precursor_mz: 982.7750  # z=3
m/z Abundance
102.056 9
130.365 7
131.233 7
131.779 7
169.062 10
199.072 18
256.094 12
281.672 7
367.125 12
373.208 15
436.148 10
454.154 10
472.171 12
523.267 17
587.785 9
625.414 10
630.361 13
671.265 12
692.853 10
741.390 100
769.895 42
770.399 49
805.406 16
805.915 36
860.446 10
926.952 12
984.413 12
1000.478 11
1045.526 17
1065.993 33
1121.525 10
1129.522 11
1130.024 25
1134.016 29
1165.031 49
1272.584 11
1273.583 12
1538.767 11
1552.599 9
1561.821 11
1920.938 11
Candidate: EGSESQAEEM(ox)NEAGPPLEANTETRPEK
Conf.: secure
Mods: oxidation on M10; Elemental formula: C118H188N34O52S; Calculated monoisotopic mass: 2945.2833 Da; Protein: Paralemmin-3 (PALM3, A6NDB9); Organism: Homo sapiens
Assigned peaks: 741.390 = y13++, 1165.031 = y21++, 770.399 = y14++ iso1, 769.895 = y14++, 1130.024 = y20++ iso1, 523.267 = y9++, 1045.526 = y9, 805.406 = y15++, 373.208 = y3, 630.361 = y5, 671.265 = b7-H2O, 256.094 = b3-H2O, 926.952 = y17++, 472.171 = b5-H2O, 1272.584 = y23++, 1000.478 = y18++, 1129.522 = y20++, 1538.767 = y14, 692.853 = y12++, 169.062 = b2-H2O, 860.446 = y7, 587.785 = y10++, 102.056 = a1

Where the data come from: The origin of the sample is Homo sapiens. Protein digestion was performed with trypsin. The spectra were recorded with HCD fragmentation.